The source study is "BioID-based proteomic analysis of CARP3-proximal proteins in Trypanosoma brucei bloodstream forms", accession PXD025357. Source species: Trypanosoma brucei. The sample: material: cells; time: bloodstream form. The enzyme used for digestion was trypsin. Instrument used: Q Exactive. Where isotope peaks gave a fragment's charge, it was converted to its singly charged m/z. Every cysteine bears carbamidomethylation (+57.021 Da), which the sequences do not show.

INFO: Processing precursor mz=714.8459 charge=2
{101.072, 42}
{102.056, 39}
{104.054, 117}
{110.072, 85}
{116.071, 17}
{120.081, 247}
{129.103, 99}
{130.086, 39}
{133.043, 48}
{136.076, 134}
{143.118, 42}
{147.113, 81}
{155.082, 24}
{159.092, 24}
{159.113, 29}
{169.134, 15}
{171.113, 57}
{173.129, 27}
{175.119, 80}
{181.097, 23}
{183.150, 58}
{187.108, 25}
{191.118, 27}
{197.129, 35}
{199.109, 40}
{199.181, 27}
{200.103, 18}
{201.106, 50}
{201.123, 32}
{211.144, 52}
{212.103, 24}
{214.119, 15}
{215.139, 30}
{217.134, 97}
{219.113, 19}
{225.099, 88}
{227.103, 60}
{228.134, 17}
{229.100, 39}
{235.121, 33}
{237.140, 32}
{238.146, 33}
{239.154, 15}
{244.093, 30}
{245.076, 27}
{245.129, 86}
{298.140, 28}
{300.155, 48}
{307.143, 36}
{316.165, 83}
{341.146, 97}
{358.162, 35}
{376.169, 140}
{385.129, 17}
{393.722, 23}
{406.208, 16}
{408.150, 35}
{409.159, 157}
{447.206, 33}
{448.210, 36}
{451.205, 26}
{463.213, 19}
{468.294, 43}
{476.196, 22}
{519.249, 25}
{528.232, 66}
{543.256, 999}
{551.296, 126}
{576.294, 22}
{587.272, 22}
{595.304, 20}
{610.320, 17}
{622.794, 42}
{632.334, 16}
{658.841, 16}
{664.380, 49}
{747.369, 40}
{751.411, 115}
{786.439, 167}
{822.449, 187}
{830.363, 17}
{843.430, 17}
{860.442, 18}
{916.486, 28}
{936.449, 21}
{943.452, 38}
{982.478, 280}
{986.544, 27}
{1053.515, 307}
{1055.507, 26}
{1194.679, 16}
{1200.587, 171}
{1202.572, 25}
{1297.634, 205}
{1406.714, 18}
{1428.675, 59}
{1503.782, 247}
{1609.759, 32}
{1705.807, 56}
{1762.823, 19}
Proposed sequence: MPFACASIGTAFR (90%)
Modifications: only the fixed ones
Monoisotopic mass: 1427.6690 Da
Bond coverage: 9 of 12
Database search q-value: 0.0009
Source protein: glycine--tRNA ligase (Tb11.01.1400, Q383W5)
Species: Trypanosoma brucei
Order taken from the database: G9-F12
Peaks accounted for:
m/z 104.054: imm M
m/z 120.081: imm F
m/z 133.043: imm C(cam)
m/z 175.119: y1
m/z 201.106: a2
m/z 229.100: b2
m/z 316.165: int PFA
m/z 358.162: b3-H2O
m/z 376.169: b3
m/z 447.206: b4
m/z 476.196: int PFAC
m/z 551.296: y5
m/z 664.380: y6
m/z 751.411: y7
m/z 822.449: y8
m/z 982.478: y9
m/z 1053.515: y10
m/z 1200.587: y11
m/z 1297.634: y12
m/z 1428.675: p